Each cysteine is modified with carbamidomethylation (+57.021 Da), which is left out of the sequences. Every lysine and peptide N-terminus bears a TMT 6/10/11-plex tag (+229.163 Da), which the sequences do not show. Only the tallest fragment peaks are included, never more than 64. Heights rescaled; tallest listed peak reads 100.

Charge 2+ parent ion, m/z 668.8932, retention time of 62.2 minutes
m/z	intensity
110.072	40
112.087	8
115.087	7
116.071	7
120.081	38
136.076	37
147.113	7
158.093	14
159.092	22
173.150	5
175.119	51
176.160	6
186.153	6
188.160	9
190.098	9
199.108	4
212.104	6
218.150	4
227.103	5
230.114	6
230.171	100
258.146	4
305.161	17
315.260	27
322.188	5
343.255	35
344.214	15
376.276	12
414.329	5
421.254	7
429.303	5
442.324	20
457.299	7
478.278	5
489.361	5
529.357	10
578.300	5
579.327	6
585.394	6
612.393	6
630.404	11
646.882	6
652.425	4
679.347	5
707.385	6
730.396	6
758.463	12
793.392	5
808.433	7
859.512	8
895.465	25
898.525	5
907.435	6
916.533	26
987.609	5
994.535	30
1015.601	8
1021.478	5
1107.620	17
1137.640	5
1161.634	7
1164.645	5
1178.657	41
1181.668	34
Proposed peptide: LVSTQTGVFR [0.99]
Mods: only the fixed ones; Elemental formula: C57[13C]4H102N15[15N]O17; Cleavages seen: 9 of 9; Protein: Phosphatidylinositol-3-phosphatase SAC1 (Sac1, Q9W0I6); Position in protein: 376-385; Species: Drosophila melanogaster; Neutral mass: 1335.772 Da
Ion assignments: y1 (175.12), y2 (322.19), y3 (421.25), y4 (478.28), y5 (579.33), y6 (707.39), y7 (808.43), y8 (895.47), y9 (994.54), b1 (343.26), b2 (442.32), b3 (529.36), b4 (630.40), b5 (758.46), b6 (859.51), b7 (916.53), b8 (1015.60), y1-NH3 (158.09), y2-NH3 (305.16), b4-H2O (612.39), b7-H2O (898.53), a1 (315.26), a2 (414.33), a8 (987.61), int(TQ-H2O) (212.10), int(TQ) (230.11), int(TGV) (258.15), R-NH3 immonium (112.09), F immonium (120.08), intact tag (230.17)

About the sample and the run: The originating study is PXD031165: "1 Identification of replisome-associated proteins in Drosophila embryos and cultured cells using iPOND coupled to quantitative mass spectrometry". Taxon: Drosophila melanogaster. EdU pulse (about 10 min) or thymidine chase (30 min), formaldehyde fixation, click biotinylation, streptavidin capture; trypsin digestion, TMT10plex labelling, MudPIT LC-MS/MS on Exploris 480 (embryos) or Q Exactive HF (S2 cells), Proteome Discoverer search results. Recorded for this sample: extract: iPOND streptavidin pull-down of EdU-labelled nascent chromatin; multiplexed conditions: EdU pulse and thymidine chase replicates. Digestion protease: trypsin. Ions fragmented via HCD.